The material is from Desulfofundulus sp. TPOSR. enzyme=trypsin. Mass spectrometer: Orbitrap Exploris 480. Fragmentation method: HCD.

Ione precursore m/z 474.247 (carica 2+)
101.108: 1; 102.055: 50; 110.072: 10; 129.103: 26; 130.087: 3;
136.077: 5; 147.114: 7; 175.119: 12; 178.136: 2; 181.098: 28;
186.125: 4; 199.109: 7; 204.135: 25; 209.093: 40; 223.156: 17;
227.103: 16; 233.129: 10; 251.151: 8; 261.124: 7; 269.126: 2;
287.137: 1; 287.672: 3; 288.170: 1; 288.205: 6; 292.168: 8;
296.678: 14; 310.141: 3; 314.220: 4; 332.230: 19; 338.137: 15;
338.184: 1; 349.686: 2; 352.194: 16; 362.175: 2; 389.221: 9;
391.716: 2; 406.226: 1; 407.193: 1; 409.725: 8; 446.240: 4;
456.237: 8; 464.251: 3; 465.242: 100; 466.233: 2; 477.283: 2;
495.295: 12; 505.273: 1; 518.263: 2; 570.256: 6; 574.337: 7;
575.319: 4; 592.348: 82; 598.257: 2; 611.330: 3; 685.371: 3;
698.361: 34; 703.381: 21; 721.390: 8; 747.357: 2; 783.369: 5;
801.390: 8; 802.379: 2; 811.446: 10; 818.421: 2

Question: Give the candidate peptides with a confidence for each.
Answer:
#1 EPEPYKGK: 0.99

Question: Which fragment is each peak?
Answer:
Imm-K: 101.108
a1: 102.055
y1-H2O: 129.103
y1-NH3: 130.087
Imm-Y: 136.077
y1: 147.114
y2-H2O: 186.125
a2: 199.109
y2: 204.135
b2-H2O: 209.093
b2: 227.103
internal PY-CO: 233.129
internal PY: 261.124
internal YK: 292.168
y5++: 296.678
y3-H2O: 314.220
y3: 332.230
b3-H2O: 338.137
y6-H2O++: 352.194
internal PYK: 389.221
y7++: 409.725
internal PYKG: 446.240
precursor-H2O++: 465.242
y4-H2O: 477.283
y4: 495.295
internal EPYK: 518.263
y5-NH3: 575.319
y5: 592.348
b5-H2O: 598.257
y6-H2O: 703.381
y6: 721.390
b7-H2O: 783.369

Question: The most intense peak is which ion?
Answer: Identity of m/z 465.242: precursor-H2O++ - the whole peptide after loss of water.